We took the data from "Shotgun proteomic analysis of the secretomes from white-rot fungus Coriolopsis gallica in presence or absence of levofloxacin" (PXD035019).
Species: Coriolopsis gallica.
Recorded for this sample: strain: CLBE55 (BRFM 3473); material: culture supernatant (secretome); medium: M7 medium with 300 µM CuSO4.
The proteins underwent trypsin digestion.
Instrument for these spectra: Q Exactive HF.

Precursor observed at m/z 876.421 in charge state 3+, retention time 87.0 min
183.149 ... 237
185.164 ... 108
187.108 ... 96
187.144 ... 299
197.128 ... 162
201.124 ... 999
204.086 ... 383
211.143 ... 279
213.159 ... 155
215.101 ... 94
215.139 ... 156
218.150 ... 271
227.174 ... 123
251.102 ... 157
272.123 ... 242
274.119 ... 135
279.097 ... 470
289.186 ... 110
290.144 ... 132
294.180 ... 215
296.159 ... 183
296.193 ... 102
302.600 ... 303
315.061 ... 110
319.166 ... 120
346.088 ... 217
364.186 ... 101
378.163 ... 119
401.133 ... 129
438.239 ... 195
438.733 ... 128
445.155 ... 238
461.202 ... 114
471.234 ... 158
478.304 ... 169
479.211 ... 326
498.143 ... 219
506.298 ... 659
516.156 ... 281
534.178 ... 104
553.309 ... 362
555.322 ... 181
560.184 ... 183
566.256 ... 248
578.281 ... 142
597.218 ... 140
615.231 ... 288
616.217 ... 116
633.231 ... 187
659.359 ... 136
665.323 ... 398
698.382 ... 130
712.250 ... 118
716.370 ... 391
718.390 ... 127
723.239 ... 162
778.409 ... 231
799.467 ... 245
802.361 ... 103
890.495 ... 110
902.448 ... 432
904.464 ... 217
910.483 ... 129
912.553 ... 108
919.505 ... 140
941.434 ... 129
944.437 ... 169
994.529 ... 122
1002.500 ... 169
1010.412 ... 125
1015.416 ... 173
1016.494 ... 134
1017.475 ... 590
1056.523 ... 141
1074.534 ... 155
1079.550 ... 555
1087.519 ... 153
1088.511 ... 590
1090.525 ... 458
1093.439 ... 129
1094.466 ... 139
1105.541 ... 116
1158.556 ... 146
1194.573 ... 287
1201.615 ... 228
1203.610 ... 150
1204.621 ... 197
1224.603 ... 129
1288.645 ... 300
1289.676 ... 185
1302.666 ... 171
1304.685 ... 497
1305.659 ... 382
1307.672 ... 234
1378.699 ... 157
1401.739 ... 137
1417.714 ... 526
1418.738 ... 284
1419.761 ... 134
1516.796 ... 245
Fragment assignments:
y2+	218.150
y3+	289.186
y5+	555.322
y6+	718.390
y7+	904.464
y9+	1090.525
y10+	1203.610
y11+	1304.685
y12+	1417.714
y13+	1516.796
b2+	201.124
b3+	364.186
b4+	479.211
b5+	578.281
b9+	1010.412
y18-H2O++	1016.494
b4-H2O+	461.202
b10-H2O+	1093.439
int. DDD	346.088
int. YDV	378.163
int. DVDD	445.155
y10+ iso1	1204.621
y12+ iso1	1418.738
y12+ iso2	1419.761
Top candidate: SLYDVDDDSTVITLADWYH(+15.99)LAAK
Chance of being right: 70%
Measured neutral mass: 2626.241 Da